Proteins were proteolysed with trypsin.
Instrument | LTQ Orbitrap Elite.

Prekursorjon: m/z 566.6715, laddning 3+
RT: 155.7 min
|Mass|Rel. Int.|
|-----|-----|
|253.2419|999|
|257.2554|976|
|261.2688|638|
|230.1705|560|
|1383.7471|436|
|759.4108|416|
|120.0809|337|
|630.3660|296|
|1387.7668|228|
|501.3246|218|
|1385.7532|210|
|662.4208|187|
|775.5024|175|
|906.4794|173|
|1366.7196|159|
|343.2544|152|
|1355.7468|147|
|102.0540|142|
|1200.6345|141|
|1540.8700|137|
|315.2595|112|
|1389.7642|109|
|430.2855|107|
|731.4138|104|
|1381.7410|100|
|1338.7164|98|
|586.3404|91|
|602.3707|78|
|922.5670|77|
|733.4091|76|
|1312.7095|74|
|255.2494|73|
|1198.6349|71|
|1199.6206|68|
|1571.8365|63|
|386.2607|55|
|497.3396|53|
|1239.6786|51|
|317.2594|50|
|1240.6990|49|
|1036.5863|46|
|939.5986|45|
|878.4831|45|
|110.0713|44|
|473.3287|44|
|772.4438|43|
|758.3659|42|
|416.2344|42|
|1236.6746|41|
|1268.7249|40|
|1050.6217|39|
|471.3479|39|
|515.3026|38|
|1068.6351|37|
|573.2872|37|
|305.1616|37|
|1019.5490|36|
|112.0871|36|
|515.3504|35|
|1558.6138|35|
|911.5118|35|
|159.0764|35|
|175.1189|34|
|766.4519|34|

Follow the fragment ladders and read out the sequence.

Precursor m/z 566.6715, charge 3+, neutral mass 1696.993 Da.

y ladder (C-terminus first), start = water + proton (19.018):
y? 939.5986: +920.5808 = an unassigned stretch
y? 1068.6351: +129.0365 = E
y? 1268.7249: +200.0898 = maybe A + E; order not shown
y? 1355.7468: +87.0219 = S
Gap between the last y ion and the whole peptide (MH+): 342.25 = L/I with the terminal +229.16

b ions in order from the N-terminus, measured from a proton (1.007):
b1 343.2544: +342.2471 = L/I with the terminal +229.16
b2 430.2855: +87.0311 = S
b3 501.3246: +71.0391 = A
b4 630.3660: +129.0414 = E
b5 759.4108: +129.0448 = E
b6 906.4794: +147.0686 = F
b7 1019.5490: +113.0696 = L/I
Spacing between the final b ion and MH+ minus water: 660.44 = an unassigned stretch

Together the steps give [TMT6plex]-LSAEEFL[660.44], with each open stretch written as its mass. L is written for L/I.

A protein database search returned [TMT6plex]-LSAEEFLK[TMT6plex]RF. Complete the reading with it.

- K[TMT6plex]RF: calculated 660.427, observed 660.44
Peptide mass: 1696.992 Da (calculated).

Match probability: 0.99
Fragment ions: y5 (939.5986), y6 (1068.6351), y8 (1268.7249), y9 (1355.7468), b1 (343.2544), b2 (430.2855), b3 (501.3246), b4 (630.3660), b5 (759.4108), b6 (906.4794), b7 (1019.5490), y2-17 (305.1616), y3-17 (662.4208), y4-17 (775.5024), y5-17 (922.5670), y6-18 (1050.6217), y9-17 (1338.7164), a1 (315.2595), a3 (473.3287), a4 (602.3707), a5 (731.4138), a6 (878.4831), Imm-E (102.0540), Imm-R-17 (112.0871), Imm-F (120.0809), tag ion (230.1705)